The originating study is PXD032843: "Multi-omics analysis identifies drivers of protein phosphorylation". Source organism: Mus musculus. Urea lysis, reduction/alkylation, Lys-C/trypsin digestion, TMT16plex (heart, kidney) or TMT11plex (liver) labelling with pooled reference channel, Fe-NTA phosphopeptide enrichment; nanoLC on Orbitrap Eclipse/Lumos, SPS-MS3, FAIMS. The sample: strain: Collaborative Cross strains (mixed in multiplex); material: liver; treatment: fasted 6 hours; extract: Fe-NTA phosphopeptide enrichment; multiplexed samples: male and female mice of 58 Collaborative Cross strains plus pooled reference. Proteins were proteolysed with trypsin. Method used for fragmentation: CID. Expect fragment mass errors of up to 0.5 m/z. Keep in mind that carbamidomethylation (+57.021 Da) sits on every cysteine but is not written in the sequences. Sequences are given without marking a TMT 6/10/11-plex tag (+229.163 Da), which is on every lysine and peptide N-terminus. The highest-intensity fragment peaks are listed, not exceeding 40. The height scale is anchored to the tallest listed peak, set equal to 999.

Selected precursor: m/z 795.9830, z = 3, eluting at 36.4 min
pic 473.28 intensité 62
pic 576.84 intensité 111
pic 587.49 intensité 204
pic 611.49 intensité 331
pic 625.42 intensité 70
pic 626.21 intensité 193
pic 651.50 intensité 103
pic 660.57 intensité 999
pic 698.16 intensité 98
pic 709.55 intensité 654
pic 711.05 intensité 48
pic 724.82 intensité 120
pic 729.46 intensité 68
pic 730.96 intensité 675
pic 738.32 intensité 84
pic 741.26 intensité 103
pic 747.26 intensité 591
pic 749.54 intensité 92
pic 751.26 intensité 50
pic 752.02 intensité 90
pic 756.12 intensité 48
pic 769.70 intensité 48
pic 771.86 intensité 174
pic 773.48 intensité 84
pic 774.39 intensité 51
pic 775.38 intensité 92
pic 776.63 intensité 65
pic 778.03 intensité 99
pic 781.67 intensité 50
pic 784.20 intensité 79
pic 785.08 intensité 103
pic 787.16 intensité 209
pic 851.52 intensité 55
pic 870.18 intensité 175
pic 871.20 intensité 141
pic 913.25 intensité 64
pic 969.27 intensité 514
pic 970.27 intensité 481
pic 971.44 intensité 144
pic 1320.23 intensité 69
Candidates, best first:
1) DLEPGEVPS[Phospho]DS[Phospho]DEDAEHR | very strong
Molecular formula: C88[13C]4H143N24[15N]O45P2; Precursor error: +0.9 ppm; Share of listed intensity explained: 36%; Backbone bonds with an ion: 6 of 17; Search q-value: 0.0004; From protein: Msx2-interacting protein (Spen, Q62504); Residues whose order the peaks leave open: D1-G5, D10-D12, E13-R18
Annotation: 576.84 (y9(2+)); 611.49 (y10-H3PO4(2+)); 626.21 (b10-H3PO4(2+)); 651.50 (y10-H2O(2+)); 660.57 (y10(2+)); 738.32 (y6-H2O); 741.26 (b5); 756.12 (y6); 870.18 (b6); 969.27 (b7); 1320.23 (y10)